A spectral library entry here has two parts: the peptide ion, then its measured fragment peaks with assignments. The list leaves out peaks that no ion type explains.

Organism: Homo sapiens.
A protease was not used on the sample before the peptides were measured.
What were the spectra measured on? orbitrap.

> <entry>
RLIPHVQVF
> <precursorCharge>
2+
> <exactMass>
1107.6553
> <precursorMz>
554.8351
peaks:
[110.071, 13] (imm. H)
[120.081, 7] (imm. F)
[166.086, 7] (y1)
[200.139, 4] (int. VQ-CO)
[227.175, 2] (int. LI)
[228.134, 7] (int. VQ)
[235.119, 4] (int. PH)
[253.166, 3] (b2-NH3)
[265.155, 3] (y2)
[270.192, 2] (b2)
[355.282, 5] (a3)
[375.202, 2] (y3-H2O)
[383.276, 20] (b3)
[462.246, 2] (int. PHVQ)
[480.329, 17] (b4)
[589.392, 35] (a5)
[600.362, 2] (b5-NH3)
[617.388, 100] (b5)
[688.461, 17] (a6)
[716.456, 30] (b6)
[816.520, 7] (a7)
[844.515, 23] (b7)
Confidence: almost certain

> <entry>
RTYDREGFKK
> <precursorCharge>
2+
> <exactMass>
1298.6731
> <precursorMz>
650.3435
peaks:
[120.081, 3] (imm. F)
[129.102, 13] (y1-H2O)
[130.086, 2] (y1-NH3)
[147.113, 3] (y1)
[275.208, 1] (y2)
[421.219, 1] (b3)
[439.710, 1] (b7++)
[519.220, 2] (b4-NH3)
[536.246, 9] (b4)
[675.320, 1] (b5-NH3)
[747.415, 1] (y6-NH3)
[764.442, 7] (y6)
[804.363, 1] (b6-NH3)
[861.386, 4] (b7-NH3)
[1008.451, 4] (b8-NH3)
[1042.531, 2] (y8)
[1136.542, 9] (b9-NH3)
[1143.580, 5] (y9)
[1153.574, 23] (b9)
[1299.680, 100] (p)
Confidence: almost certain

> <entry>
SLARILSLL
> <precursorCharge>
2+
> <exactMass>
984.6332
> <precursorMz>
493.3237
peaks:
[132.102, 41] (y1)
[173.128, 72] (a2)
[201.123, 19] (b2)
[228.145, 2] (int. AR)
[245.186, 9] (y2)
[272.161, 3] (b3)
[400.266, 2] (a4)
[411.235, 6] (b4-NH3)
[428.261, 26] (b4)
[513.351, 12] (a5)
[523.335, 13] (b5-H2O)
[524.320, 4] (b5-NH3)
[541.345, 24] (b5)
[626.435, 26] (a6)
[636.421, 3] (b6-H2O)
[654.429, 25] (b6)
[713.466, 55] (a7)
[723.451, 85] (b7-H2O)
[741.461, 100] (b7)
[767.513, 2] (y7-H2O)
[785.523, 39] (y7)
[826.550, 88] (a8)
[836.535, 3] (b8-H2O)
[854.546, 25] (b8)
Confidence: almost certain